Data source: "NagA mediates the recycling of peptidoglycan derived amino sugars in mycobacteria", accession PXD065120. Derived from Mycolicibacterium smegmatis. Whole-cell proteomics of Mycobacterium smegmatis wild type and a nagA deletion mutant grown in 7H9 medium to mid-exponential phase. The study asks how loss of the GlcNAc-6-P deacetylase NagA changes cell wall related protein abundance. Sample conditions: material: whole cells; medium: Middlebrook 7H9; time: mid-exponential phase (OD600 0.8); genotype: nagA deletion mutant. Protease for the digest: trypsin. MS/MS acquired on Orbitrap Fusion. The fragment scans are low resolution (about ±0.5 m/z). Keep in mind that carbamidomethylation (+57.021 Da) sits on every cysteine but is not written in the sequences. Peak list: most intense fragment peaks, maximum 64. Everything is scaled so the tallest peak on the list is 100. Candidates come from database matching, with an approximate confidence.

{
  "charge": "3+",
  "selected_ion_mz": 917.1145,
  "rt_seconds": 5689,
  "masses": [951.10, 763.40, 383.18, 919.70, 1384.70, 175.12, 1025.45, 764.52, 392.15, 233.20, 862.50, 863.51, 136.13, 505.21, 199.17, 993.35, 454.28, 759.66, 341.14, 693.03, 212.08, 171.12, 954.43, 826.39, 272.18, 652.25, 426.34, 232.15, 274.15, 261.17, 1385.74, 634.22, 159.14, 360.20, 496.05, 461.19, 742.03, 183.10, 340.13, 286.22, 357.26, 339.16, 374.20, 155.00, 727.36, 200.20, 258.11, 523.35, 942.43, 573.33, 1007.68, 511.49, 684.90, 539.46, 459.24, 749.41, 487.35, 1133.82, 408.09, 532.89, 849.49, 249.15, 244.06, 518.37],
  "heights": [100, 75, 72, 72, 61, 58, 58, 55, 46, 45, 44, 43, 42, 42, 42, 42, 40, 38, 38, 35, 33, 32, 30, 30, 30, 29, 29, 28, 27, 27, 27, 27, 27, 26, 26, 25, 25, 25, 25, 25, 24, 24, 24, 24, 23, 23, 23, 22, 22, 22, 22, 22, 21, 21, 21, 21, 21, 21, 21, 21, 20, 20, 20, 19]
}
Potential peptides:
- FIM[Oxidation]DEIFPGGELPYVAQVSEHAQR	99%
Formula: C124H185N31O38S
Monoisotopic mass: 2748.3218 Da
Precursor error: -0.0 ppm
Intensity explained: 37%
Cleavages seen: 14 of 23
Neutral mass: 2748.322 Da
Stretches of unproven order: F1-I2, P8-E11, P13-V15, S19-H21, A22-Q23
Matched peaks:
| m/z | ion |
|---|---|
| 136.13 | Y immonium |
| 175.12 | y1 |
| 233.20 | a2 |
| 261.17 | b2 |
| 286.22 | y2-NH3 |
| 357.26 | y3-NH3 |
| 374.20 | y3 |
| 408.09 | b3 |
| 505.21 | b4-H2O or b8++ |
| 523.35 | b4 |
| 634.22 | b5-H2O |
| 652.25 | b5 |
| 693.03 | y12++ |
| 727.36 | y6 |
| 749.41 | y13++ |
| 826.39 | y7 |
| 919.70 | y17++ |
| 954.43 | y8 |
| 993.35 | y18++ |
| 1025.45 | y9 |
| 1384.70 | y12 |
| 1385.74 | y12 isotope |